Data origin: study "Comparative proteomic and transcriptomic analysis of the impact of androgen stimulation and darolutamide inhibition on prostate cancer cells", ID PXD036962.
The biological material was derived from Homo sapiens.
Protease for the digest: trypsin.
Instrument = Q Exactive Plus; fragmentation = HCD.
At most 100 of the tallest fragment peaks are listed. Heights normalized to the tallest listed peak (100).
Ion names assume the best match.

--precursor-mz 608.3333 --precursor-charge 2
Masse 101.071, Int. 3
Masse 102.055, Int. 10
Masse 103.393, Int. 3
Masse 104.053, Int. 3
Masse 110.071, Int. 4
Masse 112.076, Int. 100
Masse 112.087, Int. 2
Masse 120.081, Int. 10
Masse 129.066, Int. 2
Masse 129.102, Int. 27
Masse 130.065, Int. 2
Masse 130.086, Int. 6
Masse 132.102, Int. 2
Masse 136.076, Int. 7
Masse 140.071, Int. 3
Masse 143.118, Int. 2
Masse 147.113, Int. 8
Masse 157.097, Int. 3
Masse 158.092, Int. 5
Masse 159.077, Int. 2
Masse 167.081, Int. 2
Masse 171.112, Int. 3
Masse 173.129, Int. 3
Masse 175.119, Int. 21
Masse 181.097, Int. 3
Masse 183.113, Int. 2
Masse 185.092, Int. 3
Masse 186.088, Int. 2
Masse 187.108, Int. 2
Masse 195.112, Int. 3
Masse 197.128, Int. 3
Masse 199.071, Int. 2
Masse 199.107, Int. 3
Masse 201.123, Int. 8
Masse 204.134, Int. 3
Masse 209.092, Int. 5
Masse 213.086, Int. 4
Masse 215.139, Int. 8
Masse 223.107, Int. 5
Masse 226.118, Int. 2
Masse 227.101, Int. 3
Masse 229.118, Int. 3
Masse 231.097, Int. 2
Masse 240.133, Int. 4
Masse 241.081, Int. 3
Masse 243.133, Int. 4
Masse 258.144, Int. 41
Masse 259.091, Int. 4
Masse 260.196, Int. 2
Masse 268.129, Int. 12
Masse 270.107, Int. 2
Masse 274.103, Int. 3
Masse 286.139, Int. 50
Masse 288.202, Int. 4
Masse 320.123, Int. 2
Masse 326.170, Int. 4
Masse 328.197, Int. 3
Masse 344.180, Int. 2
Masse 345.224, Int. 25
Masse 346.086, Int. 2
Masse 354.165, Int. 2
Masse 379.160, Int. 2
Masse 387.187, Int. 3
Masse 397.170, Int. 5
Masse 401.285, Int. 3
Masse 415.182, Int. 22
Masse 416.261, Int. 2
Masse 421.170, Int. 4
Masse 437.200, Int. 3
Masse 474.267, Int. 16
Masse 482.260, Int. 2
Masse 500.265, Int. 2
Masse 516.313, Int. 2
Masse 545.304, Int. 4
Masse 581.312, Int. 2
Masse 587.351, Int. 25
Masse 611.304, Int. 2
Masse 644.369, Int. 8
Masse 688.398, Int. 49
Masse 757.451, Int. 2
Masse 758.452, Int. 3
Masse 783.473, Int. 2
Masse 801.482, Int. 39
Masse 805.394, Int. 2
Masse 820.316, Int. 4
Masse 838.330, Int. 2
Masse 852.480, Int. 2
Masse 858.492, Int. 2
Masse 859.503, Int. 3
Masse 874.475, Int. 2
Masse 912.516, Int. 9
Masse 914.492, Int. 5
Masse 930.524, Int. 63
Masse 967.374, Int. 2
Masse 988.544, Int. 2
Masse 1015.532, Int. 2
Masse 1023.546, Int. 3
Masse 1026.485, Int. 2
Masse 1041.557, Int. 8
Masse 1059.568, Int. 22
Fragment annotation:
| m/z | ion |
|---|---|
| 102.055 | imm E |
| 112.087 | imm R-17 |
| 129.102 | a1 |
| 143.118 | GI-28 internal |
| 157.097 | b1 |
| 158.092 | y1-17 |
| 171.112 | GI internal |
| 175.119 | y1 |
| 197.128 | LT-18 internal |
| 215.139 | LT internal |
| 231.097 | EE-28 internal |
| 241.081 | EE-18 internal |
| 243.133 | EL internal |
| 258.144 | a2 |
| 259.091 | EE internal |
| 268.129 | b2-18 |
| 286.139 | b2 |
| 288.202 | y2 |
| 326.170 | ELT-18 internal |
| 328.197 | y3-17 |
| 344.180 | ELT internal |
| 345.224 | y3 |
| 387.187 | a3 |
| 397.170 | b3-18 |
| 415.182 | b3 |
| 474.267 | y4 |
| 587.351 | y5 |
| 611.304 | b5-18 |
| 688.398 | y6 |
| 783.473 | y7-18 |
| 801.482 | y7 |
| 912.516 | y8-18 |
| 930.524 | y8 |
| 1059.568 | y9 |
What it could be:
1. (fo)-KEELTLEGIR, probability 50%
2. K(fo)EELTLEGIR, probability 40%
Same sequence; the site is what is uncertain.
Protein match: Eukaryotic initiation factor 4A-I (EIF4A1, P60842) | Location: 238-247